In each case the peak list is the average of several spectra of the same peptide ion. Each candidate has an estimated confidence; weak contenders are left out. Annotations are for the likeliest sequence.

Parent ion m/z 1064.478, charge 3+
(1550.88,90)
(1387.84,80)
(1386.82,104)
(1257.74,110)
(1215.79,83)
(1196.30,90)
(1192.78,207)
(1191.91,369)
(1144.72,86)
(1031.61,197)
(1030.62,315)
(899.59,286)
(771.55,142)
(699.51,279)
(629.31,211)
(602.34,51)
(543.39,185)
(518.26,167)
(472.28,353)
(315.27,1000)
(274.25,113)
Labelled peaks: 315.27: y3 +PAK | 543.39: y5 +ID | 699.51: y7 +GV | 899.59: y9 +EA | 1030.62: y10 +M | 1257.74: y12 +NL | 1386.82: y13 +E | 518.26: b4 | 629.31: b5-18 | 1031.61: y10 13C | 1387.84: y13 13C
Peptide candidates:
1) ESDWEVGYNAM[Oxidation]TDKYENLMEAGVIDPAK (favoured, 75%)
2) ESDWEVGYNAMTDKYENLM[Oxidation]EAGVIDPAK (outside chance, 10%)

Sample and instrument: Sample source (organism): Zea mays. For these spectra the fragmentation method was HCD. Fragment m/z values are accurate only to about 0.5.